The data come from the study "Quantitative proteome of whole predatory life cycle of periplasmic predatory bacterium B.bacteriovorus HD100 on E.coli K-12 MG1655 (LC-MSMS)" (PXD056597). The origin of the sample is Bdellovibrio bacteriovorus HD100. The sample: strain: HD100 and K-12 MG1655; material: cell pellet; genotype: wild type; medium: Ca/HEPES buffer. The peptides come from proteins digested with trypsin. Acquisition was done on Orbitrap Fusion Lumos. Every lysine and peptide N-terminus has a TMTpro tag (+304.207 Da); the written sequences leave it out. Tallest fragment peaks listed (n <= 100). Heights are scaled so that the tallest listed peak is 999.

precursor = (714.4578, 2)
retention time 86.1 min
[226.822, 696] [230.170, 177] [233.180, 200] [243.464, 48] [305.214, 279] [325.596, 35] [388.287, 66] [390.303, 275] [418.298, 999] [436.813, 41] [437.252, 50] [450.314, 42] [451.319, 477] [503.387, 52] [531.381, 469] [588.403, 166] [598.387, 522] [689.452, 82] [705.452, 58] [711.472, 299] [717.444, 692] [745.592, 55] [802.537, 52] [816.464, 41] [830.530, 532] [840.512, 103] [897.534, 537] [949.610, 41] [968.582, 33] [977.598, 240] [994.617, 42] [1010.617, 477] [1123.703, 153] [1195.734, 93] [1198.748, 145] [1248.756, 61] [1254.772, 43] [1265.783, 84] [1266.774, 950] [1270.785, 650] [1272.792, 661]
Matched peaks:
418.298  b(1)
717.444  b(4)
897.534  y(5)
830.530  b(5)
598.387  y(2)
451.319  y(1)
1010.617  y(6)
531.381  b(2)
711.472  y(3)
305.214  intact tag
390.303  a(1)
977.598  b(6)
588.403  b(3)
840.512  y(4)
689.452  a(4)
705.452  p-18(2+)
503.387  a(2)
802.537  a(5)
Top hit: LIGEIFK
Confidence: near certain
Could also be: nothing close
Modified residues: only the fixed ones
Elemental formula: C56[13C]14H116N10[15N]4O16
Calculated mass: 1426.9045 Da
Backbone bonds with an ion: 6 of 6
Neutral mass: 1426.901 Da
Order not shown by the fragments: none